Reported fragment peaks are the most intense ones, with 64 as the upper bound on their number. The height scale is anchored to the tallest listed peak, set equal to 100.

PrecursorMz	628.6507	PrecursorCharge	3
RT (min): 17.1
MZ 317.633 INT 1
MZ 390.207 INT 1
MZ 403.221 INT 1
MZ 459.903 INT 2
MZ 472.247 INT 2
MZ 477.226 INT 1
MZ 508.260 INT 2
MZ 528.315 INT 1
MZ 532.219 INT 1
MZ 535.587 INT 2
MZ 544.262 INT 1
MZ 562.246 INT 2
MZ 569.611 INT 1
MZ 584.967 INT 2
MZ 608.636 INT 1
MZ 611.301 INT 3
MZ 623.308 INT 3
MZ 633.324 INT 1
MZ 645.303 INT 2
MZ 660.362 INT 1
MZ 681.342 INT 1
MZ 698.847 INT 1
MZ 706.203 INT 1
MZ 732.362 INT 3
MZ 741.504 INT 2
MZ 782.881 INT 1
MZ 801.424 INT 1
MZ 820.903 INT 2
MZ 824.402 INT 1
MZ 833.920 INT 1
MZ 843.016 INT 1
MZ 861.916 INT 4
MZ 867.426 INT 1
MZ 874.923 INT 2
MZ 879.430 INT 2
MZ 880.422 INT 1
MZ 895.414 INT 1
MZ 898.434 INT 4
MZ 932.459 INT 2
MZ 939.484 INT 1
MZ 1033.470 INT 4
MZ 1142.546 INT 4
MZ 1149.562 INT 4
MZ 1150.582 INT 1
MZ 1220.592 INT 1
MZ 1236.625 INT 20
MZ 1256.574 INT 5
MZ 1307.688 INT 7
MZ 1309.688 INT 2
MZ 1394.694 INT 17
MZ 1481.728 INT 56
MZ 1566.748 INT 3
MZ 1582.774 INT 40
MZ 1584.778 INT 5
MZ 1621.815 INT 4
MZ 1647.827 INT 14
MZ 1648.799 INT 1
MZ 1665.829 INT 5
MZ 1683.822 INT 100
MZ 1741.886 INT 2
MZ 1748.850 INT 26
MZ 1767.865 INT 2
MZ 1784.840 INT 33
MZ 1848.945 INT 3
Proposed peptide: VTTTSSASVTTTSNASGRR
Estimated probability: 0.60
Measured neutral mass: 1882.930 Da
Marked peaks: 1236.625 -> y12, 1394.694 -> y14, 1481.728 -> y15, 1582.774 -> y16, 1683.822 -> y17, 403.221 -> b4, 932.459 -> y9-NH3, 732.362 -> y15-H2O++, 782.881 -> y16-H2O++

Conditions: Biological source: Homo sapiens. Experimental condition: material: esophageal biopsy. The digesting enzyme was trypsin. The mass spectrometer used for acquisition was timsTOF Pro 2.